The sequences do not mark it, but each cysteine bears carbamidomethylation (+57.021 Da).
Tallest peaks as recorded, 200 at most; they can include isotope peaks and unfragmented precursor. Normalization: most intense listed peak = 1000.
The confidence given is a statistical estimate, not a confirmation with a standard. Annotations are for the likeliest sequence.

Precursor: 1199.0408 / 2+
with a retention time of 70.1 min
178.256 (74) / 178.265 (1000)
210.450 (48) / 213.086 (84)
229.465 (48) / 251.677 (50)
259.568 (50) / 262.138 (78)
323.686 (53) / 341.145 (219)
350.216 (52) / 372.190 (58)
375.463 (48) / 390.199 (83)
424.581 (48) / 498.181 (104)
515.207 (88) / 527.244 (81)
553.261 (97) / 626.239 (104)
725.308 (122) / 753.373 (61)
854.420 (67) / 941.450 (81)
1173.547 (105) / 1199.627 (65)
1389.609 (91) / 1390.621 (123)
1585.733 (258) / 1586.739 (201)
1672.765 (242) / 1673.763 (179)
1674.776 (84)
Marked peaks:
y2 +DK 262.138
y3 +Q 390.199
y4 +Y 553.261
y6 +SL 753.373
y7 +T 854.420
y8 +S 941.450
y10 +MT 1173.547
y12 +SE 1389.609
y14 +PV 1585.733
y15 +S 1672.765
b5 498.181
b6 +Q 626.239
b7 +V 725.308
y3-18 372.190
int PD 213.086
int PDQ 341.145
int PDQVS 527.244
y12+i 1390.621
y14+i 1586.739
y15+i 1673.763
y15+2i 1674.776
Candidates:
1. (pyro)-QSSPDQVSPVSEMTSTSLYQDK (secure)
PTMs: cyclisation to pyroglutamate on the N-terminus
Calculated monoisotopic mass: 2396.0690 Da
Share of listed intensity explained: 61%
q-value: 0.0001
From protein: Microtubule associated protein 1B (MAP1B, A0A096NBM8)
Protein positions: 1552-1573

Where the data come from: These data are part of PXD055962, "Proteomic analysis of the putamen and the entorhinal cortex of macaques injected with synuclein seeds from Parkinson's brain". Putamen and entorhinal cortex patches lysed in RIPA; 5 µg protein short SDS-PAGE, in-gel trypsin digestion, peptide extraction; label-free LC-MS/MS on Orbitrap Fusion Lumos. Recorded for this sample: organism: Papio (baboon). The proteins had been digested by trypsin. The instrument was Orbitrap Fusion Lumos, and the fragmentation method was HCD.